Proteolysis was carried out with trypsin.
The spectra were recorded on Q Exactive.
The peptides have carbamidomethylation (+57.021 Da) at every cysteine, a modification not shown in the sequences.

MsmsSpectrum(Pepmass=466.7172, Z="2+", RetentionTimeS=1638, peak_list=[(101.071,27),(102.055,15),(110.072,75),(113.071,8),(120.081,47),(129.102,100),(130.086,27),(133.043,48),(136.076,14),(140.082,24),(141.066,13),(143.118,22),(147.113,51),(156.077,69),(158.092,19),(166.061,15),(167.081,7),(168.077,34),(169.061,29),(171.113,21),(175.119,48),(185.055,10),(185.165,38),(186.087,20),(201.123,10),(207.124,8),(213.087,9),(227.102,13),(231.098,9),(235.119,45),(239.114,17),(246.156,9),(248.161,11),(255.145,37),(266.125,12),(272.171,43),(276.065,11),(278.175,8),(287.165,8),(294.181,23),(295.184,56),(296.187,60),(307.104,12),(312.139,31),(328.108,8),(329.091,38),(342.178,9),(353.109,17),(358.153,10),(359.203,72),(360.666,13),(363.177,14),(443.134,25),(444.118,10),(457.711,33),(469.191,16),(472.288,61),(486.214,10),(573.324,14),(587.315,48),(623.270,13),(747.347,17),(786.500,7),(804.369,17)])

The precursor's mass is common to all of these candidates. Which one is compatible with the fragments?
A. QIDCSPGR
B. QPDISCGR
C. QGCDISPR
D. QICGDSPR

C
Matched b and y ions per candidate: 2 for A, 2 for B, 8 for C and 5 for D.

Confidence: near certain
Matched peaks: 359.203 = y3; 472.288 = y4; 175.119 = y1; 133.043 = immonium C(cam); 587.315 = y5; 272.171 = y2; 329.091 = b3-NH3; 255.145 = y2-NH3; 168.077 = b2-H2O; 457.711 = precursor-H2O++; 169.061 = b2-NH3; 101.071 = a1; 443.134 = b4-H2O; 186.087 = b2; 158.092 = a2; 747.347 = y6; 804.369 = y7; 444.118 = b4-NH3; 342.178 = y3-NH3; 328.108 = b3-H2O